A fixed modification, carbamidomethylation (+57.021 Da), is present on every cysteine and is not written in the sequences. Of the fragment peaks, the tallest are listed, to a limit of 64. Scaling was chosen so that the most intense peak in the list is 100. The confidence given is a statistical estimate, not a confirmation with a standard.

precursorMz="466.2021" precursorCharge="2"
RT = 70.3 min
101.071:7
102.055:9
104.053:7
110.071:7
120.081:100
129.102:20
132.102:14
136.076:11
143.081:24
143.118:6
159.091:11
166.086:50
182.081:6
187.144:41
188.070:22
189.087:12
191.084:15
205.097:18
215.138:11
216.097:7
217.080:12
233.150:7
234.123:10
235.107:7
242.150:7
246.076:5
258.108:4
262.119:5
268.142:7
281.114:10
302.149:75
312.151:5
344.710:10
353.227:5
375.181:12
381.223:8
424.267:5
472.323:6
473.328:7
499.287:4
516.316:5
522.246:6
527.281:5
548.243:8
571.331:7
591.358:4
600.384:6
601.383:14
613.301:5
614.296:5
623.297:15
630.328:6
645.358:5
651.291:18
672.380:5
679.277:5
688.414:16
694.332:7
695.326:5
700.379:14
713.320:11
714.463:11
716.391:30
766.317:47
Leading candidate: SMRFEDF - 99%
PTMs: none; Chemical formula: C41H58N10O13S; Error: -1.0 ppm; Matched intensity: 36%; Bond coverage: 5 of 6; Protein: 2-oxoglutarate dehydrogenase-like, mitochondrial (OGDHL, Q9ULD0); Species: Homo sapiens; Measured neutral mass: 930.390 Da; Termini: one end was not made by the enzyme; Stretches of unproven order: S1-M2
Matched peaks:
101.071:7 = unassigned
102.055:9 = imm(E)
104.053:7 = imm(M)
110.071:7 = unassigned
120.081:100 = imm(F)
129.102:20 = unassigned
132.102:14 = unassigned
136.076:11 = unassigned
143.081:24 = unassigned
143.118:6 = unassigned
159.091:11 = unassigned
166.086:50 = y1
182.081:6 = unassigned
187.144:41 = unassigned
188.070:22 = unassigned
189.087:12 = unassigned
191.084:15 = a2
205.097:18 = unassigned
215.138:11 = unassigned
216.097:7 = unassigned
217.080:12 = unassigned
233.150:7 = unassigned
234.123:10 = unassigned
235.107:7 = unassigned
242.150:7 = unassigned
246.076:5 = unassigned
258.108:4 = unassigned
262.119:5 = unassigned
268.142:7 = unassigned
281.114:10 = y2
302.149:75 = unassigned
312.151:5 = unassigned
344.710:10 = unassigned
353.227:5 = unassigned
375.181:12 = b3
381.223:8 = unassigned
424.267:5 = unassigned
472.323:6 = unassigned
473.328:7 = unassigned
499.287:4 = unassigned
516.316:5 = unassigned
522.246:6 = b4
527.281:5 = unassigned
548.243:8 = int. RFED
571.331:7 = unassigned
591.358:4 = unassigned
600.384:6 = unassigned
601.383:14 = unassigned
613.301:5 = unassigned
614.296:5 = unassigned
623.297:15 = a5
630.328:6 = unassigned
645.358:5 = unassigned
651.291:18 = b5
672.380:5 = unassigned
679.277:5 = unassigned
688.414:16 = unassigned
694.332:7 = unassigned
695.326:5 = unassigned
700.379:14 = unassigned
713.320:11 = y5
714.463:11 = unassigned
716.391:30 = unassigned
766.317:47 = b6

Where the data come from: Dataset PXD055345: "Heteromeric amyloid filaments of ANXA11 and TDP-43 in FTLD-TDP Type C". The sample derives from Homo sapiens. The sample: material: prefrontal cortex, sarkosyl-insoluble filament extract; clinical group: FTLD-TDP type C; extract: sarkosyl-insoluble, chymotrypsin digest; fraction: 2. Digestion of the proteins employed chymotrypsin. Instrument: Q Exactive Plus, HCD.